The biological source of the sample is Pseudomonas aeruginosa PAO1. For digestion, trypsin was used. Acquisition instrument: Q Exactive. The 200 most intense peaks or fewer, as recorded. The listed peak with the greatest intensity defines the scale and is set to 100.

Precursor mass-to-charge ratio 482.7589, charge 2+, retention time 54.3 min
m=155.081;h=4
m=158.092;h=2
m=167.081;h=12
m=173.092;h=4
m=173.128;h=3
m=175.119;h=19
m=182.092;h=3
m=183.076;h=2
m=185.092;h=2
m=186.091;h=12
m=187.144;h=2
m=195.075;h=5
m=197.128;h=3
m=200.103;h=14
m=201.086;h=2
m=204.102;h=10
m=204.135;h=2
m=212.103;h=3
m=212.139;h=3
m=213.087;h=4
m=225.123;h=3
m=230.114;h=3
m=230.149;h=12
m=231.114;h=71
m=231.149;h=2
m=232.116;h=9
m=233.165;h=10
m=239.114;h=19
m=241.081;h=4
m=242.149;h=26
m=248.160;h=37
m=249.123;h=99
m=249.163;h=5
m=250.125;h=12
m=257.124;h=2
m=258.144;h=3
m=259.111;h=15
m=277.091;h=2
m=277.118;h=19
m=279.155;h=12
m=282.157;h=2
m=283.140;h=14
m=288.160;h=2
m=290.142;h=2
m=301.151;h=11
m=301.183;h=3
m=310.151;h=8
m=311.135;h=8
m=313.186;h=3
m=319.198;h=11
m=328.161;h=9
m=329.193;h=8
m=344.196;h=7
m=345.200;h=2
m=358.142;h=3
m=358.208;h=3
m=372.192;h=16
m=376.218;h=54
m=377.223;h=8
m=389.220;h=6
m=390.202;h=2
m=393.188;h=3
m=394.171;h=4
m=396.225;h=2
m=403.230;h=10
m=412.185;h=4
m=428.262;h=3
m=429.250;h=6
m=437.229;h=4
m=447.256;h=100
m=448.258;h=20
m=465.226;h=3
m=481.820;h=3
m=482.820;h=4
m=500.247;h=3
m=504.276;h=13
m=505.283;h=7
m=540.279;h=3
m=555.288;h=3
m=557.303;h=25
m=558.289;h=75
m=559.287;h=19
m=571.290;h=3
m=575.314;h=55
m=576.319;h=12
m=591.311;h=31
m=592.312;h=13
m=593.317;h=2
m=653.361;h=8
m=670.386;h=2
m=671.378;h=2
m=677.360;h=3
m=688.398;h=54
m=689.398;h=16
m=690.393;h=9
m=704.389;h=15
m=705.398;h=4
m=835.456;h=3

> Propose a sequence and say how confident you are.
EFLQAGATK
Probability correct: 0.99

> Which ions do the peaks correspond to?
155.08 (internal AT-H2O); 173.09 (internal AT); 200.10 (internal QA); 212.10 (internal GAT-H2O); 230.11 (internal GAT); 230.15 (y2-H2O); 231.15 (y2-H2O isotope); 242.15 (internal LQ); 248.16 (y2); 249.12 (a2); 249.16 (y2 isotope); 250.13 (a2 isotope); 257.12 (internal QAG); 259.11 (b2-H2O); 277.12 (b2); 279.16 (y6-H2O++); 288.16 (y6++); 301.15 (internal AGAT); 301.18 (y3-H2O); 313.19 (internal LQA); 319.20 (y3); 328.16 (internal QAGA); 358.21 (y4-H2O); 372.19 (b3-H2O); 376.22 (y4); 377.22 (y4 isotope); 389.22 (internal FLQ); 390.20 (b3); 447.26 (y5); 448.26 (y5 isotope); 500.25 (b4-H2O); 557.30 (y6-H2O); 558.29 (y6-NH3); 559.29 (y6-NH3 isotope); 571.29 (b5-H2O); 575.31 (y6); 576.32 (y6 isotope); 670.39 (y7-H2O); 688.40 (y7); 689.40 (y7 isotope)

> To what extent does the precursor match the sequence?
By calculation the m/z is 482.7585, which means an error of +0.7 ppm.

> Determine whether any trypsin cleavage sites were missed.
Zero.